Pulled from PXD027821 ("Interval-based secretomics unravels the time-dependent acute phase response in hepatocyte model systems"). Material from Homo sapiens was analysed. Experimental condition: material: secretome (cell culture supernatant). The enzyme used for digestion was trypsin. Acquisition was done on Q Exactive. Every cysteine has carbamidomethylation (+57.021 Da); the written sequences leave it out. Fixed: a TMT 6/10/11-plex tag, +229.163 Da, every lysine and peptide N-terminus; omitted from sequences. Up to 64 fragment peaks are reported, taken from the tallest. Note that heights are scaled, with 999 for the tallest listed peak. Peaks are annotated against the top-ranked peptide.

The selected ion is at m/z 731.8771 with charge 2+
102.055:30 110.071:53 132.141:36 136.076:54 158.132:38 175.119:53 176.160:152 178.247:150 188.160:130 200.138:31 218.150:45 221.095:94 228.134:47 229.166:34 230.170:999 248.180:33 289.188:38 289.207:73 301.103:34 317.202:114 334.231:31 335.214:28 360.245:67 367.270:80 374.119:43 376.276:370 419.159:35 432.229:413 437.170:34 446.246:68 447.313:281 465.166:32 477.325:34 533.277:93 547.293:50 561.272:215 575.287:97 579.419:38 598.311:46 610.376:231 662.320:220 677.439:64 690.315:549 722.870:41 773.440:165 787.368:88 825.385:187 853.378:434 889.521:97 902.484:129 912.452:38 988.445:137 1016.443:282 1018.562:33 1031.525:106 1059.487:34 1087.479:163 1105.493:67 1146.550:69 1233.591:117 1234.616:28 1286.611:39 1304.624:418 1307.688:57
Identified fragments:
  102.055 imm E
  136.076 imm Y
  230.170 cleaved tag
  289.207 a1
  317.202 b1
  374.119 int DEE
  376.276 y1
  432.229 b2
  447.313 y2
  533.277 a3
  561.272 b3
  610.376 y3
  662.320 a4
  690.315 b4
  722.870 prec-H2O++
  773.440 y4
  825.385 a5
  853.378 b5
  902.484 y5
  988.445 a6
  1016.443 b6
  1031.525 y6
  1059.487 a7
  1087.479 b7
  1146.550 y7
Candidate: SDEEYYAK, probability 0.99
Modified residues: only the fixed ones
Calculated monoisotopic mass: 1461.7393 Da
Mass error: +0.2 ppm
Intensity explained: 67%
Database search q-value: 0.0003
Taxon: Homo sapiens
Measured neutral mass: 1461.740 Da
Order not shown by the fragments: none